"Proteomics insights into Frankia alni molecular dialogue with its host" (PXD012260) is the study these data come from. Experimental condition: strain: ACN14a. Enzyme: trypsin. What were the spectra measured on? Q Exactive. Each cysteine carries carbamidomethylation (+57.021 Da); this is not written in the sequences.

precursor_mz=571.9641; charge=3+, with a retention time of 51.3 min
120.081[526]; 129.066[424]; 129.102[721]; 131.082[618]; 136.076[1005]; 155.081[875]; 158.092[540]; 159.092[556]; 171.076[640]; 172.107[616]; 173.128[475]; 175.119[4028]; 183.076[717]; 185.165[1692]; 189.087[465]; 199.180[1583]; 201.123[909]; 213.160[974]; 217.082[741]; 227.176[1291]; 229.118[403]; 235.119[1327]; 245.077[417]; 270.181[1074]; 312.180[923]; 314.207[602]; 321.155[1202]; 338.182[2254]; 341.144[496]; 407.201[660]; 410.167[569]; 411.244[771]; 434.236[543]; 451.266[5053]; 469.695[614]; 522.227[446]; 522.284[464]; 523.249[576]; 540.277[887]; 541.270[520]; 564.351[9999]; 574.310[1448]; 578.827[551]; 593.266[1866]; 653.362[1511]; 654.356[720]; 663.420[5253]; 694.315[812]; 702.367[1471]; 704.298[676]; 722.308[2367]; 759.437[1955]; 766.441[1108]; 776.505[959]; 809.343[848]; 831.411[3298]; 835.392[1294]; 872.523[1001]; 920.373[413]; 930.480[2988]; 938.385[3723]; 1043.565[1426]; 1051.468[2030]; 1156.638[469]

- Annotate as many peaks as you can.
  - 564.351: y4
- 663.420: y5
- 451.266: y3
- 175.119: y1
- 938.385: b9
- 338.182: y2
- 1051.468: b10
- 593.266: int. PHATAD
- 185.165: int. LV-CO
- 199.180: int. LL-CO
- 235.119: int. PH
- 227.176: int. LL
- 321.155: y2-NH3
- 136.076: imm(Y)
- 213.160: int. LV
- 776.505: y6
- 809.343: b8
- 694.315: b7
- 217.082: b2
- 407.201: int. PHAT
- 469.695: b9(2+)
- 434.236: y3-NH3
- 158.092: y1-NH3
- 189.087: a2
- 522.227: b5
- 245.077: int. DE
- 920.373: b9-H2O

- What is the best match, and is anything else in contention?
  TDPHATADELVLLYR
Confidence: 98%
Probably co-isolated: QAGTSLLLVEQYVHR, 3+, precursor 571.98. Ions: y2 312.180, y3 411.244, y4 574.310, y5 702.367, y6 831.411, y7 930.480, y8 1043.565